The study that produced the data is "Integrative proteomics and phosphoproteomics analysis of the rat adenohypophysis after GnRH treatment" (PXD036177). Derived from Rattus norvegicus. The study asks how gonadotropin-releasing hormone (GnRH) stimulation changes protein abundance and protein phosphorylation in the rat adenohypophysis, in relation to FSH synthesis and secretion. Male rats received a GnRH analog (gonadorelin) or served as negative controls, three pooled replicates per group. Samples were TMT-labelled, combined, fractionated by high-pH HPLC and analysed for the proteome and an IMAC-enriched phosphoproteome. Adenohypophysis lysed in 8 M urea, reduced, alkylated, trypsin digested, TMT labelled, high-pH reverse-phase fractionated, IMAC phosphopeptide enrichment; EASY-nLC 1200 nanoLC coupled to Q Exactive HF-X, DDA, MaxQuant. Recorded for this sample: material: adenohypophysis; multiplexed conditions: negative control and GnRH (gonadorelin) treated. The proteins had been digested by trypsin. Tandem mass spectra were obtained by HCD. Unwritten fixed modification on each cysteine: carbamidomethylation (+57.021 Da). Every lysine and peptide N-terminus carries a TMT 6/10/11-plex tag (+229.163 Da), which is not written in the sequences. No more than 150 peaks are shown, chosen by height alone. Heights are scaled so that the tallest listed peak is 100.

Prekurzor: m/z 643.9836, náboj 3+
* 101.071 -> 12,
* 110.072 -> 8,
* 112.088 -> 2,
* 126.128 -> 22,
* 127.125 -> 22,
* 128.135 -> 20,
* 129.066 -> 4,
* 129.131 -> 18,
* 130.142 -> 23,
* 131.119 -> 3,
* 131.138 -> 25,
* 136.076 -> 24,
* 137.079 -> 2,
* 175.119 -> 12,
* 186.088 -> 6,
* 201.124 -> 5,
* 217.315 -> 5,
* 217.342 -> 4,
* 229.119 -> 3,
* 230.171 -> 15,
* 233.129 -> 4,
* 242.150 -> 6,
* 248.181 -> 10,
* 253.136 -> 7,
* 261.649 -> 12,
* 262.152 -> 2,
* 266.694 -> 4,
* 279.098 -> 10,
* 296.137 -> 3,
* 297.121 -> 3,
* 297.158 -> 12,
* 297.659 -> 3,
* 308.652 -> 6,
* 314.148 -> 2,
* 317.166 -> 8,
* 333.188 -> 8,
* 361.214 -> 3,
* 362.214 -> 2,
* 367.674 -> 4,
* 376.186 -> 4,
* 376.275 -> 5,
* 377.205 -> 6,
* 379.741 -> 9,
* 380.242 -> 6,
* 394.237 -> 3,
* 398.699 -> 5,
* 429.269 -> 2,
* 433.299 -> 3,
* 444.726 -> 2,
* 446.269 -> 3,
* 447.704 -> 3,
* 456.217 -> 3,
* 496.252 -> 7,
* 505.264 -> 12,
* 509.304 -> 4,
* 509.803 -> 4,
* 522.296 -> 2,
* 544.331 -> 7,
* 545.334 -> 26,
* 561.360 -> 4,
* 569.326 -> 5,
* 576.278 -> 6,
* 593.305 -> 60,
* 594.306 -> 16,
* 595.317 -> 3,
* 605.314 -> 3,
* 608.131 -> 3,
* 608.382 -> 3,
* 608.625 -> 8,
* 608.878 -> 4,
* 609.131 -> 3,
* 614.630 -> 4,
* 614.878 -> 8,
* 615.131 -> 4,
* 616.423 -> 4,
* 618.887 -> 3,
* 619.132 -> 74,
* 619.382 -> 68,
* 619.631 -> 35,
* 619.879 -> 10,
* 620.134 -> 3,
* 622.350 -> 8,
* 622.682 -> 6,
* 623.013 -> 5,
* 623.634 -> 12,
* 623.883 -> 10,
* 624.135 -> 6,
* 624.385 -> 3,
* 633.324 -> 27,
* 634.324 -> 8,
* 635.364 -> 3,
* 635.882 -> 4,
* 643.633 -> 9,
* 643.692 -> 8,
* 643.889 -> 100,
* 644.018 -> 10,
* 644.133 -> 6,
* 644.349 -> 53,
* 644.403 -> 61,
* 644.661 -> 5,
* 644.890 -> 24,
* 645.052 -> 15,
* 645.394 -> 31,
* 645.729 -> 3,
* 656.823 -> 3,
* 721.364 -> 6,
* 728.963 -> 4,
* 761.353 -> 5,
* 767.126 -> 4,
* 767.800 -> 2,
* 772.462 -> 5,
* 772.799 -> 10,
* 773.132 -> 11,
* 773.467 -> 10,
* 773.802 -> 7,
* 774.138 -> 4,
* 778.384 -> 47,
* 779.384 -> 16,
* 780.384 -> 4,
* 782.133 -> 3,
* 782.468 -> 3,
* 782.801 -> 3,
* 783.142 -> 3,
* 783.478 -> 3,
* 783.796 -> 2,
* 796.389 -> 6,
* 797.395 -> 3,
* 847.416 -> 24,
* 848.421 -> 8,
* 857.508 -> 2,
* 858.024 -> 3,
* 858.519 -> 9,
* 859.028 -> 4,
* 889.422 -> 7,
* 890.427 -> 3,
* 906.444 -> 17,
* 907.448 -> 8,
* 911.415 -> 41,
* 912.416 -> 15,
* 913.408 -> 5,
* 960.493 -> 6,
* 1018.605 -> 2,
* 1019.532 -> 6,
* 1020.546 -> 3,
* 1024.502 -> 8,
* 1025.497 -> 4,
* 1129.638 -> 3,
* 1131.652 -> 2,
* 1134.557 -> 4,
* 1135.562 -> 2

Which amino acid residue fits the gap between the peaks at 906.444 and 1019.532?
Between the peaks lies a gap of 113.088, matching leucine or isoleucine (L/I), for which the residue mass is 113.084.

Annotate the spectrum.
175.119 [y1], 333.188 [y3], 496.252 [y4], 593.305 [y5], 297.158 [y5 2+], 721.364 [y6], 778.384 [y7], 906.444 [y8], 1019.532 [y9], 1134.557 [y10], 377.205 [b1], 505.264 [b2], 633.324 [b3], 796.389 [b4], 911.415 [b5], 1024.502 [b6], 576.278 [y5-NH3], 761.353 [y7-NH3], 889.422 [y8-NH3], 444.726 [y8-H2O 2+], 569.326 [b3-CH4SO], 847.416 [b5-CH4SO], 314.148 [internal QGQ], 101.071 [Q immonium], 112.088 [R-NH3 immonium], 136.076 [Y immonium], 230.171 [intact tag], 126.128 [reporter], 127.125 [reporter], 128.135 [reporter], 129.131 [reporter], 130.142 [reporter], 131.138 [reporter], 137.079 [Y immonium iso1], 297.659 [y5 2+ iso1], 594.306 [y5 iso1], 634.324 [b3 iso1], 779.384 [y7 iso1], 780.384 [y7 iso2], 797.395 [b4 iso1], 848.421 [b5-CH4SO iso1], 890.427 [y8-NH3 iso1], 907.448 [y8 iso1], 912.416 [b5 iso1], 1025.497 [b6 iso1], 1135.562 [y10 iso1]

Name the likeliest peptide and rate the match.
M[Oxidation]QQYDLQGQPYGTR (0.99)